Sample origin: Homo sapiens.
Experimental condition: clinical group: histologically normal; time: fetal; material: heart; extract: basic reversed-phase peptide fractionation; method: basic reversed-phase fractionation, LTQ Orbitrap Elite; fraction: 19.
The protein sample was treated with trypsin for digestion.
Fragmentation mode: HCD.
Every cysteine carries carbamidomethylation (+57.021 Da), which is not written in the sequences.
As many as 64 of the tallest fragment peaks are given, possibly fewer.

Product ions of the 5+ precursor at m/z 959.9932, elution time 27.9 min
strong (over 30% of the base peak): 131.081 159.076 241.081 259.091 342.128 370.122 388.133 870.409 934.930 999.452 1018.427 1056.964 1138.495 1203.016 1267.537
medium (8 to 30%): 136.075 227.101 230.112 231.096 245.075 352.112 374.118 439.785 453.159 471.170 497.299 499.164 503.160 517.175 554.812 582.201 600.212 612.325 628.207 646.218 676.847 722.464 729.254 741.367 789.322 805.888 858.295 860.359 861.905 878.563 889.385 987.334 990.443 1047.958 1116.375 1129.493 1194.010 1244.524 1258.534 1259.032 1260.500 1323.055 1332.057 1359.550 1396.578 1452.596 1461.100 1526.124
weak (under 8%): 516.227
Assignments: [(722.464, "y6"), (878.563, "y7"), (439.785, "y7++"), (497.299, "y8++"), (554.812, "y9++"), (612.325, "y10++"), (676.847, "y11++"), (741.367, "y12++"), (805.888, "y13++"), (870.409, "y14++"), (934.930, "y15++"), (999.452, "y16++"), (1056.964, "y17++"), (1138.495, "y18++"), (1203.016, "y19++"), (1267.537, "y20++"), (1332.057, "y21++"), (1396.578, "y22++"), (1461.100, "y23++"), (159.076, "b2"), (230.112, "b3"), (889.385, "b9"), (1018.427, "b10"), (1244.524, "b12"), (1359.550, "b13"), (990.443, "y16-H2O++"), (1047.958, "y17-H2O++"), (1129.493, "y18-H2O++"), (1194.010, "y19-H2O++"), (1258.534, "y20-H2O++"), (1259.032, "y20-NH3++"), (1323.055, "y21-H2O++"), (1452.596, "y23-NH3++"), (131.081, "a2"), (227.101, "int(EP)"), (231.096, "int(EE-CO)"), (241.081, "int(EE-H2O)"), (245.075, "int(ED)"), (259.091, "int(EE)"), (342.128, "int(PED)"), (370.122, "int(EEE-H2O)"), (374.118, "int(EDE)"), (388.133, "int(EEE)"), (471.170, "int(EPED)"), (503.160, "int(EDEE)"), (516.227, "int(EKEE)"), (517.175, "int(EEEE)"), (600.212, "int(PEDEE)"), (729.254, "int(PEDEEE)"), (136.075, "immonium Y")]
Peptide: SAAGSEKEEEPEDEEEEEEEEEYDEEEEEEDDDRPPKKPR
Match probability: 0.99
Modifications: none
Molecular formula: C193H287N49O94
Calculated mass: 4794.9184 Da
Share of listed intensity explained: 87%
Bond coverage: 24 of 39
Protein match: Transcription elongation factor SPT5 (SUPT5H, O00267)
Residues the ladder does not order: S1-A2, G4-E9, P11-E12, P35-R40